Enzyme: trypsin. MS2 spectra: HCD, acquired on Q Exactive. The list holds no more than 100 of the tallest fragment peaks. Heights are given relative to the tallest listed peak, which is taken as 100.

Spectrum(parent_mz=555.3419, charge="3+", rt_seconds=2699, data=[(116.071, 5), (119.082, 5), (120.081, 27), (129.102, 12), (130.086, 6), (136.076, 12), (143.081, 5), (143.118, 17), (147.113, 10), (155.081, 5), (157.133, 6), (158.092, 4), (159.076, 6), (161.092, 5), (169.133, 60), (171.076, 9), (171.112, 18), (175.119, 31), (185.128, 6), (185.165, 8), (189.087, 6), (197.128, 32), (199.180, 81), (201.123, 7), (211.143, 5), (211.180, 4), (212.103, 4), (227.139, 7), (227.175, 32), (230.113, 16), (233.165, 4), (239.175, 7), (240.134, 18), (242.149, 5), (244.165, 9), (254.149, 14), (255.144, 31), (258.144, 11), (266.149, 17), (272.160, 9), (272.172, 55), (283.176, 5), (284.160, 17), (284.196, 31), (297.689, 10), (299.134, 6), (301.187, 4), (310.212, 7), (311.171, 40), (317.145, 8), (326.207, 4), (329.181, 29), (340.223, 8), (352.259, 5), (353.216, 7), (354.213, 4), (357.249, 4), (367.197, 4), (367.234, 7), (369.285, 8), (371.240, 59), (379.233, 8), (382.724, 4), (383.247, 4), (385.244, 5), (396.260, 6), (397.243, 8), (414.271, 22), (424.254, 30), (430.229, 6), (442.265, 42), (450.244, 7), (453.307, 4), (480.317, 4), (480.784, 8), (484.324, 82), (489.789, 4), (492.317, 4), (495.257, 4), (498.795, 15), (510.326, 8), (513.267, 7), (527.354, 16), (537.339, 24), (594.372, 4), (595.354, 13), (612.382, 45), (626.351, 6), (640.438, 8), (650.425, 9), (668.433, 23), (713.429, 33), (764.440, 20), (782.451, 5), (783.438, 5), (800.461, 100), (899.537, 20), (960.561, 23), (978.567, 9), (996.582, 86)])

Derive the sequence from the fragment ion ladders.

The precursor appears at m/z 555.3419 with charge 3+; its neutral mass is 1663.004 Da.

y series, read from the C-terminus, starting from water plus a proton (19.018):
y1 175.119: +156.101 = R
y2 272.172: +97.053 = P
y3 371.240: +99.068 = V
y4 484.324: +113.084 = L/I
y5 612.382: +128.058 = Q
y6 713.429: +101.047 = T
y7 800.461: +87.032 = S
y8 899.537: +99.076 = V
y9 996.582: +97.045 = P
Difference between MH+ and the last y ion: 667.43 = an open gap

The b ladder begins at 1.007 (a proton) and is read from the N-terminus:
b2 227.175: +226.168 = a mass that would fit L/I + L/I
b3 284.196: +57.021 = G
b ion 668.433: +384.237 = an open gap

So far the sequence reads <gap 226.168>G<gap 384.237>PVSTQLVPR, with masses in place of the unread parts. Mass does not tell L from I, so L stands for either.

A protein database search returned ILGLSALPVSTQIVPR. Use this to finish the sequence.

226.168 Da is IL, whose residues add up to 226.168.
384.237 Da is LSAL, whose residues add up to 384.237.
Peptide mass: 1663.003 Da (calculated).

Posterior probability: 0.99
Peak identities: 175.119 -> y1 +R; 272.172 -> y2 +P; 371.240 -> y3 +V; 484.324 -> y4 +I; 612.382 -> y5 +Q; 713.429 -> y6 +T; 800.461 -> y7 +S; 899.537 -> y8 +V; 996.582 -> y9 +P; 498.795 -> y9 2+; 227.175 -> b2 +IL; 284.196 -> b3 +G; 668.433 -> b7; 158.092 -> y1-NH3; 255.144 -> y2-NH3; 354.213 -> y3-NH3; 595.354 -> y5-NH3; 782.451 -> y7-H2O; 783.438 -> y7-NH3; 978.567 -> y9-H2O; 489.789 -> y9-H2O 2+; 537.339 -> b6-H2O; 650.425 -> b7-H2O; 199.180 -> a2; 640.438 -> a7; 143.118 -> int. LG-CO; 157.133 -> int. AL-CO; 159.076 -> int. SA; 161.092 -> int. ST-CO; 169.133 -> int. PV-CO; 171.076 -> int. ST-H2O; 171.112 -> int. LG; 185.128 -> int. AL; 189.087 -> int. ST; 197.128 -> int. PV; 201.123 -> int. LS; 211.143 -> int. LP; 212.103 -> int. TQ-H2O; 230.113 -> int. TQ; 240.134 -> int. GLS-H2O; 242.149 -> int. QI; 254.149 -> int. LSA-H2O; 258.144 -> int. GLS; 266.149 -> int. PVS-H2O; 272.160 -> int. LSA; 284.160 -> int. PVS; 299.134 -> int. STQ-H2O; 310.212 -> int. LPV; 317.145 -> int. STQ; 329.181 -> int. GLSA; 385.244 -> int. LSAL; 397.243 -> int. LPVS; 430.229 -> int. STQI; 442.265 -> int. TQIV; 513.267 -> int. PVSTQ; 626.351 -> int. PVSTQI